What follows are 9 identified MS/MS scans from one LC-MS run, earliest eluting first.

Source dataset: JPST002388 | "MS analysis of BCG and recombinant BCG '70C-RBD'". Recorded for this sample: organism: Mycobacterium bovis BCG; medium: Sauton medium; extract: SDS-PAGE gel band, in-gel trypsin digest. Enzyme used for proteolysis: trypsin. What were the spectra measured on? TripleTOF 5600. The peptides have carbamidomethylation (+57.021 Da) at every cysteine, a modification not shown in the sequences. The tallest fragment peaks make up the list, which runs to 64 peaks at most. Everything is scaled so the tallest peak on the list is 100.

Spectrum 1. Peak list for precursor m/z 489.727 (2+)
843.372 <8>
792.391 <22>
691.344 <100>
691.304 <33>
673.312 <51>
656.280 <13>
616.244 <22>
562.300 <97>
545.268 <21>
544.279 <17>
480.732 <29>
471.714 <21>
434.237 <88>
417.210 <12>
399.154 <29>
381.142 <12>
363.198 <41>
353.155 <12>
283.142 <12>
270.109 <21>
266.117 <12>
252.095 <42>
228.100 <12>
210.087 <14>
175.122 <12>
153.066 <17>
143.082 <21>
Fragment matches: 175.122 (y1 +R), 363.198 (y3 +TS), 434.237 (y4 +A), 562.300 (y5 +Q), 691.344 (y6 +E), 792.391 (y7 +T), 417.210 (y4-NH3), 544.279 (y5-H2O), 545.268 (y5-NH3), 270.109 (b3-H2O), 399.154 (b4-H2O), 480.732 (precursor-H2O++)
Top candidate: (ac)-GSTEQATSR
Chance of being right: 0.99
Elemental formula: C37H63N13O18; Neutral mass: 977.439 Da

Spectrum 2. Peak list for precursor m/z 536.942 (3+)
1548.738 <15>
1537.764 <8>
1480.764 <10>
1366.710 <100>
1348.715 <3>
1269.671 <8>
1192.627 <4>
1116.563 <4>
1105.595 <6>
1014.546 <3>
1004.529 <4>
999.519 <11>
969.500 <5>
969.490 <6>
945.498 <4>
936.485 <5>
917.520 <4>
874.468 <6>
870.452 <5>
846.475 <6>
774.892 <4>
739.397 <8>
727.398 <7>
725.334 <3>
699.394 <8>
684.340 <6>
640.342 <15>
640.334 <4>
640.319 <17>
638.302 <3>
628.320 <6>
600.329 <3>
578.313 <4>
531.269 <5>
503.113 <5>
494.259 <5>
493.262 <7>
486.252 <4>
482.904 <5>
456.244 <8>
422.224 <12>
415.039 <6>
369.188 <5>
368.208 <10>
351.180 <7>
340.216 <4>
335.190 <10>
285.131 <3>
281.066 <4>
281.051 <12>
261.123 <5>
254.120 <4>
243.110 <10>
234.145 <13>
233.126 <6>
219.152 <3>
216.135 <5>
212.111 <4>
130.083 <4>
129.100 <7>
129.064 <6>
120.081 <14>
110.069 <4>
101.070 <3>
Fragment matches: 234.145 (y2 +SK), 335.190 (y3 +T), 422.224 (y4 +S), 493.262 (y5 +A), 640.334 (y6 +F), 739.397 (y7 +V), 999.519 (y9 +PY), 578.313 (y10++ +R), 1269.671 (y11 +N), 1366.710 (y12 +P), 456.244 (y12+++), 1480.764 (y13 +N), 494.259 (y13+++), 1537.764 (y14 +G), 129.064 (b2 +AG), 243.110 (b3 +N), 969.490 (b9), 1116.563 (b10 +F), 216.135 (y2-H2O), 1348.715 (y12-H2O), 101.070 (a2), 531.269 (precursor-NH3+++), 261.123 (internal PY), 628.320 (internal PNRPY), 120.081 (F immonium)
Top candidate: AGNPNRPYVFASTSK
Chance of being right: 0.99
Elemental formula: C71H109N21O22; Neutral mass: 1607.804 Da

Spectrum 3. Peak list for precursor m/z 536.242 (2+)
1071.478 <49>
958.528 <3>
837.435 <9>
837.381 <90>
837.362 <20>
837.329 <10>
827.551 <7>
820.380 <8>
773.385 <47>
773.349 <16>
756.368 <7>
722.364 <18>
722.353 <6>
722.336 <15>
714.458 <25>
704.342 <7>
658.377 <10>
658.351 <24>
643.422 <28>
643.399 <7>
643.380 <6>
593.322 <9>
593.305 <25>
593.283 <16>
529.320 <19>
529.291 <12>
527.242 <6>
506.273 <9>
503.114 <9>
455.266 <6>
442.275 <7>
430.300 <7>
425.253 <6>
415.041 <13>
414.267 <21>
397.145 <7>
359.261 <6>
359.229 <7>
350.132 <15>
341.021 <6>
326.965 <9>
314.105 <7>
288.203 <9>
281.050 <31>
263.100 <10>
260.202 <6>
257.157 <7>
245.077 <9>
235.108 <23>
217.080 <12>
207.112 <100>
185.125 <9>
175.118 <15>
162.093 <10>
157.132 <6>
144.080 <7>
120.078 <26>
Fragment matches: 175.118 (y1 +R), 288.203 (y2 +L), 506.273 (y4 +M(ox)A), 593.305 (y5 +S), 722.353 (y6 +E), 837.381 (y7 +D), 235.108 (b2 +SF), 350.132 (b3 +D), 442.275 (y4-CH4SO), 658.351 (y6-CH4SO), 704.342 (y6-H2O), 207.112 (a2), 527.242 (precursor-H2O++), 1071.478 (precursor), 120.078 (F immonium)
Top candidate: SFDESM(ox)ALR
Chance of being right: 0.99
Elemental formula: C44H70N12O17S; Neutral mass: 1070.469 Da

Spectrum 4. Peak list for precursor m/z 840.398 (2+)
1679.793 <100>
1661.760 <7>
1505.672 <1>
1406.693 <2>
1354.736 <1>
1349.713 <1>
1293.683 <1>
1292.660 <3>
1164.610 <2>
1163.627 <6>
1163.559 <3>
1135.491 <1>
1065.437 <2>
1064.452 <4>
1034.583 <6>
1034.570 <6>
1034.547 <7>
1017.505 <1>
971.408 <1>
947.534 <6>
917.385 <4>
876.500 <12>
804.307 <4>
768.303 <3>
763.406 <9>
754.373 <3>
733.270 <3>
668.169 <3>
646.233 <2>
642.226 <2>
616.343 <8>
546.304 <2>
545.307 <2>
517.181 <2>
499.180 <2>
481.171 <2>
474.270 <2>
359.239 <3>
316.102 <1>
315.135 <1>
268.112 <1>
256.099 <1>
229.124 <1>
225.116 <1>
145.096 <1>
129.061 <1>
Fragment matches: 359.239 (y3 +LAR), 474.270 (y4 +D), 545.307 (y5 +A), 616.343 (y6 +A), 763.406 (y7 +F), 876.500 (y8 +L), 947.534 (y9 +A), 1034.570 (y10 +S), 1163.627 (y11 +E), 1292.660 (y12 +E), 1406.693 (y14 +GG), 517.181 (b6), 646.233 (b7 +E), 733.270 (b8 +S), 804.307 (b9 +A), 917.385 (b10 +L), 1064.452 (b11 +F), 1135.491 (b12 +A), 1505.672 (b16), 499.180 (b6-H2O), 1679.793 (precursor)
Top candidate: SGEGGEESALFAADLAR
Chance of being right: 0.99
Elemental formula: C70H110N20O28; Neutral mass: 1678.781 Da

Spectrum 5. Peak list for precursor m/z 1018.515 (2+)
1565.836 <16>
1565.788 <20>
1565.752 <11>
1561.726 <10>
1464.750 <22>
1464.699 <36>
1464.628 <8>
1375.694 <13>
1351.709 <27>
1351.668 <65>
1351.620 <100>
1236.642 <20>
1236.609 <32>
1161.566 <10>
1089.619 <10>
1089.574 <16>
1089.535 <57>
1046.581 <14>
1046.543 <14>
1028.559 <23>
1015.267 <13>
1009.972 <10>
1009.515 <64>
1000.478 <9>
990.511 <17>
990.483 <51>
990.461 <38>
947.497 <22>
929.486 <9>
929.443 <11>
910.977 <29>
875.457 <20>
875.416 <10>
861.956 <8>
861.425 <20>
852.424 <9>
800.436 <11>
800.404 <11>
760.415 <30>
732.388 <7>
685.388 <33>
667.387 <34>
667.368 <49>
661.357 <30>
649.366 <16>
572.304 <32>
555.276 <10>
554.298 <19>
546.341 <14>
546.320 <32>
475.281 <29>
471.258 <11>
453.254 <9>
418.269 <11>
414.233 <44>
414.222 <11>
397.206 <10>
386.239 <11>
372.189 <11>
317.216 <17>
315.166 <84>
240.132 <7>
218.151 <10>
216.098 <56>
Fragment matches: 218.151 (y2 +AK), 317.216 (y3 +V), 418.269 (y4 +T), 475.281 (y5 +G), 546.320 (y6 +A), 661.357 (y7 +D), 760.415 (y8 +V), 875.457 (y9 +D), 990.483 (y10 +D), 1089.535 (y11 +V), 1236.609 (y12 +F), 1351.620 (y13 +D), 1464.699 (y14 +I), 1565.752 (y15 +T), 861.425 (y17++ +VG), 910.977 (y18++ +V), 216.098 (b2 +SQ), 315.166 (b3 +V), 414.233 (b4 +V), 471.258 (b5 +G), 572.304 (b6 +T), 685.388 (b7 +I), 800.404 (b8 +D), 947.497 (b9 +F), 1046.543 (b10 +V), 1161.566 (b11 +D), 1375.694 (b13 +DV), 1561.726 (b15 +DA), 852.424 (y17-H2O++), 397.206 (b4-NH3), 453.254 (b5-H2O), 554.298 (b6-H2O), 555.276 (b6-NH3), 667.368 (b7-H2O), 929.486 (b9-H2O), 1028.559 (b10-H2O), 386.239 (a4), 1009.515 (precursor-H2O++)
Top candidate: SQVVGTIDFVDDVDAGTVAK
Chance of being right: 0.99
Elemental formula: C88H142N22O33; Neutral mass: 2035.015 Da

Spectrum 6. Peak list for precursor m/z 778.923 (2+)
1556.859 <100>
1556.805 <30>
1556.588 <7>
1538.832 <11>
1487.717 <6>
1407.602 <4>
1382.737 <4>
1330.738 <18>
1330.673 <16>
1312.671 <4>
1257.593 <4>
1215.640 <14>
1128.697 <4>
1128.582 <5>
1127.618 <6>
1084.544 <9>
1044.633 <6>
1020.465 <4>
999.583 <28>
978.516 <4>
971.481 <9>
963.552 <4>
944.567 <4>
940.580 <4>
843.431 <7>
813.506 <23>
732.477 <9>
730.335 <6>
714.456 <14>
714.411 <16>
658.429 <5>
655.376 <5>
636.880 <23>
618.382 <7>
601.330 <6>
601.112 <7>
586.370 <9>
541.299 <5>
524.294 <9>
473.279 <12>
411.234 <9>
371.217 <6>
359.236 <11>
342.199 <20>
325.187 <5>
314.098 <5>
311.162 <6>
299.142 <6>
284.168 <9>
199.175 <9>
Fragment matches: 359.236 (y3 +LAR), 473.279 (y4 +N), 586.370 (y5 +L), 813.506 (y7 +VQ), 999.583 (y8 +W), 1215.640 (y10 +SE), 1330.673 (y11 +D), 342.199 (b3 +LID), 843.431 (b7), 971.481 (b8 +Q), 1382.737 (b12), 1312.671 (y11-H2O)
Top candidate: LIDSEWVQLNLAR
Chance of being right: 0.99
Elemental formula: C70H113N19O21; Neutral mass: 1555.831 Da

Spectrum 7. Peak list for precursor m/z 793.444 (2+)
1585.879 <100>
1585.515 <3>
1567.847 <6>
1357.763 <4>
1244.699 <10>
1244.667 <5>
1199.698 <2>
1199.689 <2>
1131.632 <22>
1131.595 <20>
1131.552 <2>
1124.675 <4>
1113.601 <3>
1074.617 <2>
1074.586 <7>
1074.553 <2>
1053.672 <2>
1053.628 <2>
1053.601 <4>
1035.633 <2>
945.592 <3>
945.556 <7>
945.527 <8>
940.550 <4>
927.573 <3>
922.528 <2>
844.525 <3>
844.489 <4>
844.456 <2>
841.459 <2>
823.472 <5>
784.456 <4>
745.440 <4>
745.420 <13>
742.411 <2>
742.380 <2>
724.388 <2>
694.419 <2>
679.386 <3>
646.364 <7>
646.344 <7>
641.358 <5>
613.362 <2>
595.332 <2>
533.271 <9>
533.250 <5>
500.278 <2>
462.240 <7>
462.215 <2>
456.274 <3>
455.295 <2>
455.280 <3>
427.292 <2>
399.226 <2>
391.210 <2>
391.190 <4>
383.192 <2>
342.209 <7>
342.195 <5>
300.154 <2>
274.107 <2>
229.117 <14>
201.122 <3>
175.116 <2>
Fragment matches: 175.116 (y1 +R), 391.190 (y3 +TD), 533.271 (y5 +AA), 646.344 (y6 +L), 745.420 (y7 +V), 844.489 (y8 +V), 945.527 (y9 +T), 1074.586 (y10 +E), 1131.595 (y11 +G), 1244.699 (y12 +L), 1357.763 (y13 +I), 679.386 (y13++), 229.117 (b2 +VE), 455.280 (b4 +IL), 641.358 (b6 +GE), 742.411 (b7 +T), 841.459 (b8 +V), 940.550 (b9 +V), 1053.628 (b10 +L), 1124.675 (b11 +A), 1113.601 (y11-H2O), 724.388 (b7-H2O), 823.472 (b8-H2O), 922.528 (b9-H2O), 201.122 (a2), 427.292 (a4), 1585.879 (precursor), 300.154 (internal LGE)
Top candidate: VEILGETVVLAATDR
Chance of being right: 0.99
Elemental formula: C69H120N18O24; Neutral mass: 1584.873 Da

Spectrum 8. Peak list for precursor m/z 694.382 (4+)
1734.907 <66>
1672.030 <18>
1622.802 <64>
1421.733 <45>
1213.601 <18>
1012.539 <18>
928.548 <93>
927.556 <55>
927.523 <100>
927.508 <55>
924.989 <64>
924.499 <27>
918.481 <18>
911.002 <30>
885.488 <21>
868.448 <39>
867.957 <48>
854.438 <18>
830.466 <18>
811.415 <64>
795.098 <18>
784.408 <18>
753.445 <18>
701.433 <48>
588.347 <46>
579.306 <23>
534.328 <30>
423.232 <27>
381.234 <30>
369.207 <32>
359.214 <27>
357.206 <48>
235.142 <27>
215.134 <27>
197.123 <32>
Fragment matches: 588.347 (y5), 701.433 (y6 +L), 830.466 (y7 +E), 927.523 (y8 +P), 1421.733 (b14), 811.415 (b16++ +AE), 1734.907 (b17 +L), 867.957 (b17++), 924.499 (b18++ +L)
Top candidate: HGELLGGHLVGHDVAELLPELTLAQR
Chance of being right: 0.90
Elemental formula: C123H200N36O37; Neutral mass: 2773.499 Da

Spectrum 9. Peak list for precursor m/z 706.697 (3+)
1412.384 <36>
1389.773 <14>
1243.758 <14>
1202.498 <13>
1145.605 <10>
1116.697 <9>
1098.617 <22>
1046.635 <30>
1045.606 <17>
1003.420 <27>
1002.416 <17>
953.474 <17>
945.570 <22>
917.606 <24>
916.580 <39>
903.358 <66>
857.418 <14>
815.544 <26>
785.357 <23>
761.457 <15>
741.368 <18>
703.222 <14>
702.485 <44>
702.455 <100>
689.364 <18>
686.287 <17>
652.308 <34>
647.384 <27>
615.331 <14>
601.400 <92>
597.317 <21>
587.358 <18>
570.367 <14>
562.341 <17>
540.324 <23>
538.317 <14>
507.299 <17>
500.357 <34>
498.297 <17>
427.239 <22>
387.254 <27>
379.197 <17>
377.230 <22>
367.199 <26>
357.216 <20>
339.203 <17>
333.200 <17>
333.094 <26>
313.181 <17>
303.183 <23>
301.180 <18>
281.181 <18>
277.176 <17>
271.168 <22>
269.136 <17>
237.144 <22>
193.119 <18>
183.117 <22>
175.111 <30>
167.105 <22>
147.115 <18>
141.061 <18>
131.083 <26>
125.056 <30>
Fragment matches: 500.357 (y4), 601.400 (y5 +T), 702.455 (y6 +T), 815.544 (y7 +L), 916.580 (y8 +T), 1045.606 (y9 +E), 703.222 (b7), 903.358 (b9 +SL), 1002.416 (b10 +V), 1202.498 (b12 +AE)
Top candidate: GCDPESGSLVAETLTTLVLR
Chance of being right: 0.90
Elemental formula: C89H152N24O33S; Neutral mass: 2117.069 Da